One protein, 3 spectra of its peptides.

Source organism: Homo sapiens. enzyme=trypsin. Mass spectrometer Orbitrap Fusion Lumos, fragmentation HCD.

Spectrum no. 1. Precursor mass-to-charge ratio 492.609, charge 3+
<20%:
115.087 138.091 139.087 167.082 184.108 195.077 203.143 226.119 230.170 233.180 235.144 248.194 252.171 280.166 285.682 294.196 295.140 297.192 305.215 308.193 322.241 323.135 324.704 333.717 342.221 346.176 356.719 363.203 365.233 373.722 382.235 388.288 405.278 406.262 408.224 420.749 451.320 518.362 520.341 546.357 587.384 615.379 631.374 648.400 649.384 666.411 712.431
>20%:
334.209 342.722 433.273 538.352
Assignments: 451.320 is y1 | 538.352 is y2 | 666.411 is y3 | 382.235 is y4(2+) | 433.273 is b1 | 546.357 is b2 | 520.341 is y2-H2O | 648.400 is y3-H2O | 649.384 is y3-NH3 | 324.704 is y3-H2O(2+) | 373.722 is y4-NH3(2+) | 615.379 is b3-H3PO4 | 712.431 is b4-H3PO4 | 405.278 is a1 | 518.362 is a2 | 305.215 is tag ion
Best candidate: (+304.21)-QLS(+79.97)PQSK(+304.21)
Conf.: almost certain
Other candidates: none in contention

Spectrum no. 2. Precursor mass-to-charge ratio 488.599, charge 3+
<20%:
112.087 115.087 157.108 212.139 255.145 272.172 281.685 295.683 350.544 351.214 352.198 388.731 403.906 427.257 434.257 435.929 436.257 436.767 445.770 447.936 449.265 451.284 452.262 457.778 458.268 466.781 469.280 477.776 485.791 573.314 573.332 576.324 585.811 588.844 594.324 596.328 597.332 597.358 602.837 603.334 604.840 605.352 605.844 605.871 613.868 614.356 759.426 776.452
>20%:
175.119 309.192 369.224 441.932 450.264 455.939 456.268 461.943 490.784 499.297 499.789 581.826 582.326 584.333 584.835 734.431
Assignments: 175.119 is y1 | 272.172 is y2 | 369.224 is y3 | 434.257 is b1 | 295.683 is b2(2+) | 457.778 is b5(2+) | 157.108 is y1-H2O | 255.145 is y2-NH3 | 351.214 is y3-H2O | 352.198 is y3-NH3 | 452.262 is y4-H3PO4 | 776.452 is y7-H3PO4 | 388.731 is y7-H3PO4(2+) | 466.781 is y8-H3PO4(2+) | 573.332 is b2-NH3 | 449.265 is b5-NH3(2+) | 499.297 is b6-H3PO4(2+) | 455.939 is precursor-H3PO4(3+) | 112.087 is R-NH3 immonium
Best candidate: (+304.21)-ERPART(+79.97)PPR
Conf.: almost certain
Other candidates: none in contention

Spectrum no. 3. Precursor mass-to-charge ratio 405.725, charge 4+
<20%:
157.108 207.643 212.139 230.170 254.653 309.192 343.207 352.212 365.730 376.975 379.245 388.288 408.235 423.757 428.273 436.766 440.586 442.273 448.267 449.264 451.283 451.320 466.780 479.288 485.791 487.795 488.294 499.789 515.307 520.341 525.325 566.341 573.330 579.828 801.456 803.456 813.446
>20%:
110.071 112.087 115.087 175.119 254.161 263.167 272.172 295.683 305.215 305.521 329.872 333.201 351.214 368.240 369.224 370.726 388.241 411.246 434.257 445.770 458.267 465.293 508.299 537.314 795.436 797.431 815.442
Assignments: 175.119 is y1 | 428.273 is y3 | 525.325 is y4 | 263.167 is y4(2+) | 434.257 is b1 | 295.683 is b2(2+) | 305.521 is b5(3+) | 157.108 is y1-H2O | 411.246 is y3-NH3 | 508.299 is y4-NH3 | 254.653 is y4-NH3(2+) | 466.780 is y8-H3PO4(2+) | 573.330 is b2-NH3 | 370.726 is b4-H2O(2+) | 449.264 is b5-NH3(2+) | 351.214 is int. PPR | 112.087 is R-NH3 immonium | 305.215 is tag ion
Best candidate: (+304.21)-ERPART(+79.97)PPRR
Conf.: almost certain
Other candidates: none in contention

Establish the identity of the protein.
Zinc finger CCCH domain-containing protein 18 (ZC3H18, Q86VM9).

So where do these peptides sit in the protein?
ERPARTPPR (672-680), ERPARTPPRR (672-681), QLSPQSK (891-897).

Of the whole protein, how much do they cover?
In residues: 17 of 953, or 2%.